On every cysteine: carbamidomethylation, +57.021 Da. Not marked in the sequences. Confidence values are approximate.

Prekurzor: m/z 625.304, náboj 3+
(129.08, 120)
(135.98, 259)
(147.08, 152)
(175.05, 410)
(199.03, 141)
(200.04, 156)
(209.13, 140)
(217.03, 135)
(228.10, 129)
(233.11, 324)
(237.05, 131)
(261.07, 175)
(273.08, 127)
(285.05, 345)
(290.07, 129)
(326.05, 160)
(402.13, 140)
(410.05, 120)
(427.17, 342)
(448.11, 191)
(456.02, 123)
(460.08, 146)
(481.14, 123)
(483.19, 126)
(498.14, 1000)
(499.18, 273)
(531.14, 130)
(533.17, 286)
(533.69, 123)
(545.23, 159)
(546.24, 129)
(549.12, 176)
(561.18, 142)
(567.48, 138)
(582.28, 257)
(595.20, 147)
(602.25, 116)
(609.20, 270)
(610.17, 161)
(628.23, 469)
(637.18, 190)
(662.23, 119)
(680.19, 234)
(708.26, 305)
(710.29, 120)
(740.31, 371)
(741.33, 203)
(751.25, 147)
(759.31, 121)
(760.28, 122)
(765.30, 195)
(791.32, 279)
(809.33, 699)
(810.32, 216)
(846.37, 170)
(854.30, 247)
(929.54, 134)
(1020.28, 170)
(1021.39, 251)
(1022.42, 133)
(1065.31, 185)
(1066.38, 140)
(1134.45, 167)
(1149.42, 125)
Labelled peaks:
498.14 → y4
809.33 → b6
175.05 → y1
740.31 → y6
427.17 → y3
233.11 → a2
708.26 → b5
533.17 → y9++
791.32 → b6-H2O
499.18 → y4 isotope
609.20 → y5-H2O
135.98 → immonium Y
854.30 → y7
810.32 → b6 isotope
741.33 → y6 isotope
1065.31 → y9
261.07 → b2
1134.45 → b9
545.23 → b4
1066.38 → y9 isotope
290.07 → y2
273.08 → y2-NH3 or b4++
1149.42 → y10-NH3
481.14 → y4-NH3
Best hit: LFFHYTPNNLEAHDR
Reliability: 99%
Modifications: none
Molecular formula: C86H120N24O24
Theoretical neutral mass: 1872.8907 Da
Matched intensity: 51%
Bond coverage: 10 of 14
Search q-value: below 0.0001
From protein: Glucose-methanol-choline oxidoreductase (Tery_0275, Q119R7)
Organism: Trichodesmium erythraeum
Measured neutral mass: 1872.890 Da
Order taken from the database: L1-F2, F3-H4, P7-N8, L10-E11

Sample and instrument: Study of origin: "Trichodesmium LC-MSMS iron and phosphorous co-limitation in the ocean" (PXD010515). Biological source: Trichodesmium erythraeum IMS101. Experimental condition: strain: IMS101. Digestion enzyme: trypsin. Tandem mass spectra were obtained on Orbitrap Fusion. Fragments were measured at unit resolution, so match them within 0.5 m/z.